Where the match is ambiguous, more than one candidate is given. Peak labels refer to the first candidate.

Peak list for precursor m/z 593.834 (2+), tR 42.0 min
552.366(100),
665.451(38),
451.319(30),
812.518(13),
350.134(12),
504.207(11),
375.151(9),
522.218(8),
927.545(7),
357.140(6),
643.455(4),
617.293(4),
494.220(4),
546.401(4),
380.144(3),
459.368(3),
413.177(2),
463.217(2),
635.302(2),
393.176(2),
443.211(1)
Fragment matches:
- 552.366: y2
- 665.451: y3
- 451.319: y1
- 812.518: y4
- 350.134: int(SDF)
- 504.207: b5-H2O
- 375.151: b4
- 522.218: b5
- 927.545: y5
- 357.140: b4-H2O
- 617.293: b6-H2O
- 494.220: a5
- 463.217: int(SDFI)
- 635.302: b6
Putative IDs:
- TASDFITK[TMTpro] 99%
Mods: a TMTpro tag on K8
Molecular formula: C47[13C]7H88N10[15N]2O17
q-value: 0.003
From protein: Gelsolin (GSN, P06396)
Protein's organism: Homo sapiens
Neutral mass: 1185.653 Da
Order not fixed by the main ion series: T1-S3

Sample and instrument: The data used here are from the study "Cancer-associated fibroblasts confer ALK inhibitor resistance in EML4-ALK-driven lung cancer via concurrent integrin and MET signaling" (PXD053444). The biological material was derived from Homo sapiens. Digestion enzyme: trypsin. The spectra were recorded on Q Exactive.